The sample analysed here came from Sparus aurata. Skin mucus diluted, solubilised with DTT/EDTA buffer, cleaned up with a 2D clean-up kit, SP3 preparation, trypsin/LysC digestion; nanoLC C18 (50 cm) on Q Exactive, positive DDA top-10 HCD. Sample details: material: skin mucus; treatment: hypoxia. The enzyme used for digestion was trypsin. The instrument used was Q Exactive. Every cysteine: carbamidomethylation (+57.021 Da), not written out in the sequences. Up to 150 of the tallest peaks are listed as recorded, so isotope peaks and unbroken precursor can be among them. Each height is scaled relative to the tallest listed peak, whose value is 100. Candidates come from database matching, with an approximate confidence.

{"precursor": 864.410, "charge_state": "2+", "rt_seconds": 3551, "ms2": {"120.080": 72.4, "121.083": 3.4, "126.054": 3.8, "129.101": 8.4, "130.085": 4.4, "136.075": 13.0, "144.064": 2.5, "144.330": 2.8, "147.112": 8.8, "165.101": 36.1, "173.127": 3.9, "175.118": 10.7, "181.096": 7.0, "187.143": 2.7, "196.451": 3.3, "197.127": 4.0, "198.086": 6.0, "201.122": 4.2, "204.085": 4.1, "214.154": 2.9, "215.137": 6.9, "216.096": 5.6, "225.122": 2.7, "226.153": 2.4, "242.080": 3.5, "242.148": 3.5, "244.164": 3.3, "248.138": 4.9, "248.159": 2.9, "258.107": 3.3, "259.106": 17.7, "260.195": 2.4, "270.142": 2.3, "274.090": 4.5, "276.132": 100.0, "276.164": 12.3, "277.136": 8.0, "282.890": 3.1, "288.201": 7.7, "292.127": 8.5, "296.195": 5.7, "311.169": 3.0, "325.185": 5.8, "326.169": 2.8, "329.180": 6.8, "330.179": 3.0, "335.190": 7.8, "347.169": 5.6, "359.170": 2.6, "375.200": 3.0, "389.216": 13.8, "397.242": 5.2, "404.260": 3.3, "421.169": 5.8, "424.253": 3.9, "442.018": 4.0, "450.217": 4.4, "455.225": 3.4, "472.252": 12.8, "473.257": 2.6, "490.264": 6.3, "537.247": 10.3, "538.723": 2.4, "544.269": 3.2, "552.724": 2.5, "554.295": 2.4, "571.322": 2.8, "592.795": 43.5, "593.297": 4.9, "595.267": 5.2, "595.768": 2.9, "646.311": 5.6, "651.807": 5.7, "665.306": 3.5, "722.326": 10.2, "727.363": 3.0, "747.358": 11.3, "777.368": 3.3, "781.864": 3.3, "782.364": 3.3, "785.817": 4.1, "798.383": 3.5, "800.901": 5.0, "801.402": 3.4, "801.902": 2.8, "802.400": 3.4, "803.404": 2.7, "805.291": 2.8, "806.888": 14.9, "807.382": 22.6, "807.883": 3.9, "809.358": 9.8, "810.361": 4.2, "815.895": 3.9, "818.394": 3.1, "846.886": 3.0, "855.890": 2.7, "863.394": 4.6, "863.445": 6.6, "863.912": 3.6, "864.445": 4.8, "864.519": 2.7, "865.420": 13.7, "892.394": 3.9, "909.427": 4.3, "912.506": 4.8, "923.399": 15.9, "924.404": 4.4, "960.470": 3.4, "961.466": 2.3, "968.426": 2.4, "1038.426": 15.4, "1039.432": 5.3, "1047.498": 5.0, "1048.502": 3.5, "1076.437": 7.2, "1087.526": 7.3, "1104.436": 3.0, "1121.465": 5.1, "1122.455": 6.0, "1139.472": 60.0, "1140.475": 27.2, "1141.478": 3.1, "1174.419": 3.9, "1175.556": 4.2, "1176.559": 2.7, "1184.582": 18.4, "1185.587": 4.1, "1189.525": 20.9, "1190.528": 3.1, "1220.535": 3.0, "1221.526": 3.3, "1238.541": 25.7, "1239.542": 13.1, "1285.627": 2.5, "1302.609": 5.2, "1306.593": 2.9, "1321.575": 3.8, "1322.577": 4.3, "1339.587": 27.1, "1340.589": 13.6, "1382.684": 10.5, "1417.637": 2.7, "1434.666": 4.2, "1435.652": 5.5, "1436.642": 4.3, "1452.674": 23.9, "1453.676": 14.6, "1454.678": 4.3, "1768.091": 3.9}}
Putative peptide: FQLTVTDNSGQSDSTK 99%
PTMs: none
Chemical formula: C71H114N20O30
Share of listed intensity explained: 54%
Bond coverage: 14 of 15
Source protein: Serine peptidase inhibitor, Kunitz type 1 a (spint1a, A0A671XD07)
Position in protein: 210-225
Observed mass: 1726.805 Da
Assignments: immonium F 120.080 | immonium F isotope 121.083 | y1-H2O+ 129.101 | y1-NH3+ 130.085 | y1+ 147.112 | internal TV-CO 173.127 | internal LT-CO 187.143 | internal LT-H2O 197.127 | internal QS-H2O 198.086 | internal TV 201.122 | internal QL-CO 214.154 | internal LT 215.137 | internal QS 216.096 | internal QL 242.148 | a2+ 248.138 | y2+ 248.159 | b2-NH3+ 259.106 | b2+ 276.132 | b2+ isotope 277.136 | y3+ 335.190 | b3+ 389.216 | y4+ 450.217 | b4-H2O+ 472.252 | b4-H2O+ isotope 473.257 | b4+ 490.264 | y5+ 537.247 | b5-H2O+ 571.322 | y6+ 665.306 | y7+ 722.326 | y15-H2O++ 781.864 | y15-H2O++ isotope 782.364 | y8+ 809.358 | y8+ isotope 810.361 | p-NH3++ 855.890 | y9+ 923.399 | y9+ isotope 924.404 | y10+ 1038.426 | y10+ isotope 1039.432 | y11-H2O+ 1121.465 | y11-NH3+ 1122.455 | y11+ 1139.472 | y11+ isotope 1140.475 | y11+ 2nd isotope 1141.478 | y12-H2O+ 1220.535 | y12+ 1238.541 | y12+ isotope 1239.542 | y13-H2O+ 1321.575 | y13-H2O+ isotope 1322.577 | y13+ 1339.587 | y13+ isotope 1340.589 | y14-H2O+ 1434.666 | y14-NH3+ 1435.652 | y14+ 1452.674 | y14+ isotope 1453.676 | y14+ 2nd isotope 1454.678